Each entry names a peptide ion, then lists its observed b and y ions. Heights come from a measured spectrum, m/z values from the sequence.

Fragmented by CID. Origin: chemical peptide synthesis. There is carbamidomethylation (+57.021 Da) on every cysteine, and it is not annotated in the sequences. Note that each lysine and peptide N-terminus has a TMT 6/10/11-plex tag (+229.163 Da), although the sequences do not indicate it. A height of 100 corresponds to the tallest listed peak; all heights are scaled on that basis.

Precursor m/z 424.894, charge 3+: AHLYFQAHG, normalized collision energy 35
861.482 ... 1 <b5>
835.410 ... 3 <y7>
722.326 ... 36 <y6>
714.414 ... 5 <b4>
559.262 ... 87 <y5>
551.350 ... 36 <b3>
530.792 ... 21 <b7^2+>
495.274 ... 31 <b6^2+>
486.738 ... 2 <y8^2+>
438.266 ... 100 <b2>
431.245 ... 2 <b5^2+>
418.208 ... 4 <y7^2+>
412.194 ... 10 <y4>
361.666 ... 9 <y6^2+>
357.710 ... 39 <b4^2+>
301.207 ... 10 <b1>
284.135 ... 7 <y3>
280.135 ... 3 <y5^2+>
276.179 ... 33 <b3^2+>
219.637 ... 13 <b2^2+>
213.098 ... 9 <y2>

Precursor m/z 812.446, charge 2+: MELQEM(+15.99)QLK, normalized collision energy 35
1248.617 ... 50 <b8>
860.439 ... 100 <b5>
731.396 ... 50 <b4>
603.337 ... 50 <b3>
490.253 ... 100 <b2>
376.276 ... 100 <y1>

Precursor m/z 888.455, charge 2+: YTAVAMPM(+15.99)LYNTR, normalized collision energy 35
1601.791 ... 2 <b12>
1500.743 ... 2 <b11>
1386.700 ... 4 <b10>
1383.676 ... 20 <y12>
1282.628 ... 12 <y11>
1223.637 ... 3 <b9>
1211.591 ... 17 <y10>
1112.523 ... 41 <y9>
1110.552 ... 4 <b8>
1041.486 ... 25 <y8>
963.517 ... 1 <b7>
910.445 ... 35 <y7>
866.464 ... 100 <b6>
813.392 ... 5 <y6>
735.424 ... 79 <b5>
692.342 ... 2 <y12^2+>
666.357 ... 8 <y5>
664.387 ... 62 <b4>
606.299 ... 1 <y10^2+>
565.318 ... 44 <b3>
553.273 ... 5 <y4>
521.246 ... 5 <y8^2+>
494.281 ... 23 <b2>
455.726 ... 2 <y7^2+>
393.234 ... 25 <b1>
390.210 ... 3 <y3>
276.167 ... 1 <y2>

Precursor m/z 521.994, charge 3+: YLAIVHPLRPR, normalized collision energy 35
926.566 ... 8 <b6>
789.507 ... 87 <b5>
775.469 ... 8 <y6>
695.432 ... 4 <b10^2+>
690.439 ... 48 <b4>
646.906 ... 13 <b9^2+>
638.410 ... 100 <y5>
586.375 ... 9 <y10^2+>
577.355 ... 17 <b3>
568.855 ... 1 <b8^2+>
541.357 ... 4 <y4>
529.833 ... 2 <y9^2+>
512.313 ... 5 <b7^2+>
506.318 ... 21 <b2>
494.314 ... 3 <y8^2+>
463.787 ... 43 <b6^2+>
437.772 ... 5 <y7^2+>
428.273 ... 2 <y3>
393.234 ... 5 <b1>
388.238 ... 25 <y6^2+>
319.708 ... 45 <y5^2+>
272.172 ... 7 <y2>
271.182 ... 1 <y4^2+>
175.119 ... 2 <y1>

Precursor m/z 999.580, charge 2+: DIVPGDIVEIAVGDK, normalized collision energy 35
1653.962 ... 5 <y14>
1622.884 ... 17 <b14>
1540.878 ... 9 <y13>
1507.857 ... 2 <b13>
1450.835 ... 12 <b12>
1441.810 ... 100 <y12>
1351.767 ... 11 <b11>
1344.757 ... 4 <y11>
1287.736 ... 4 <y10>
1280.730 ... 11 <b10>
1172.709 ... 37 <y9>
1167.646 ... 11 <b9>
1059.625 ... 11 <y8>
1038.603 ... 8 <b8>
960.556 ... 13 <y7>
939.535 ... 8 <b7>
831.514 ... 17 <y6>
827.485 ... 20 <y14^2+>
826.451 ... 52 <b6>
721.409 ... 1 <y12^2+>
718.430 ... 24 <y5>
711.424 ... 2 <b5>
654.402 ... 2 <b4>
647.393 ... 13 <y4>
557.350 ... 89 <b3>
548.324 ... 22 <y3>
530.316 ... 3 <y8^2+>
491.303 ... 3 <y2>
458.281 ... 51 <b2>
376.276 ... 30 <y1>
345.197 ... 38 <b1>

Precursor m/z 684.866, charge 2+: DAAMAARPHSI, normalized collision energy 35
1150.599 ... 2 <b9>
1024.536 ... 90 <y10>
953.499 ... 47 <y9>
916.487 ... 82 <b7>
882.461 ... 51 <y8>
760.386 ... 45 <b6>
751.421 ... 39 <y7>
689.349 ... 27 <b5>
619.319 ... 100 <b10^2+>
618.312 ... 78 <b4>
609.347 ... 33 <y5>
575.803 ... 55 <b9^2+>
512.771 ... 8 <y10^2+>
507.274 ... 6 <b8^2+>
487.271 ... 55 <b3>
477.253 ... 8 <y9^2+>
458.747 ... 37 <b7^2+>
453.246 ... 35 <y4>
441.734 ... 2 <y8^2+>
416.234 ... 39 <b2>
376.214 ... 2 <y7^2+>
356.193 ... 6 <y3>
345.197 ... 90 <b1>
340.696 ... 10 <y6^2+>